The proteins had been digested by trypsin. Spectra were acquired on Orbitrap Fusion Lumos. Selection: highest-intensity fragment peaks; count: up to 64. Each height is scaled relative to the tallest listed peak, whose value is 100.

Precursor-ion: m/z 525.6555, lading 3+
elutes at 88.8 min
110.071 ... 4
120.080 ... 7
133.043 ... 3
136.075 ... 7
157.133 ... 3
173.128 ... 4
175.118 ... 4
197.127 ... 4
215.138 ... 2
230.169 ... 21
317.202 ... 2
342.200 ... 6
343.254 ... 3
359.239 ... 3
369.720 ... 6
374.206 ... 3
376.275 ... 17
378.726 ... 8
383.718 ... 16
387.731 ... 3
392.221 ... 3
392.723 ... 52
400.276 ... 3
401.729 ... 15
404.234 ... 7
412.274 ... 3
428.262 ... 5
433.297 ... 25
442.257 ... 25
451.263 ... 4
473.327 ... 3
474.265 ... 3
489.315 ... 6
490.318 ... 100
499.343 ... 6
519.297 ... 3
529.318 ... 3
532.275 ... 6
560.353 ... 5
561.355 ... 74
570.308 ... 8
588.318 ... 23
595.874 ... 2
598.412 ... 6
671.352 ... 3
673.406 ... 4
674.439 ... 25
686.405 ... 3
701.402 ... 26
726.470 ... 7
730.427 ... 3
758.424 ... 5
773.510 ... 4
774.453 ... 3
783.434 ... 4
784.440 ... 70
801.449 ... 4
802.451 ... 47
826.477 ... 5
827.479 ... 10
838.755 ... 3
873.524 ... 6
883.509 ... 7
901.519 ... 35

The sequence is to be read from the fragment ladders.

Precursor record: m/z 525.6555 | charge 3+ | neutral mass 1573.945 Da.

y series, reading in from the C-terminus, initial value water plus a proton (19.018):
y1 376.275: +357.257 = K(+229.16)
y2 433.297: +57.022 = G
y3 490.318: +57.021 = G
y4 561.355: +71.037 = A
y5 674.439: +113.084 = L/I
y6 773.510: +99.071 = V
Intact peptide (MH+) less the final y ion: 801.44 = an open gap

The b ions, taken from the N-terminus, build up from a proton (1.007):
b1 317.202: +316.195 = S with the terminal +229.16
b2 404.234: +87.032 = S
b4 588.318: +184.084 = tentatively P + S, order unknown
b5 701.402: +113.084 = L/I
b6 802.451: +101.049 = T
b7 901.519: +99.068 = V

Reading, N- to C-terminus: [TMT6plex]-SS{184.084}LTVLAGGK[TMT6plex] (unresolved stretches are given as masses). I and L are not distinguished.

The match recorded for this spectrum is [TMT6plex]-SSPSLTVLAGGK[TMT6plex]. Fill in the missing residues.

184.084 Da is PS, whose residues add up to 184.085.
Calculated mass 1573.945 Da; observed 1573.945 Da.

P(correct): 99%
Peak identities: 197.13 = int LT-H2O, 215.14 = int LT, 230.17 = cleaved tag, 317.20 = b1, 376.28 = y1, 404.23 = b2, 433.30 = y2, 490.32 = y3, 561.36 = y4, 570.31 = b4-H2O, 588.32 = b4, 673.41 = a5, 674.44 = y5, 701.40 = b5, 773.51 = y6, 774.45 = a6, 784.44 = b6-H2O, 802.45 = b6, 873.52 = a7, 883.51 = b7-H2O, 901.52 = b7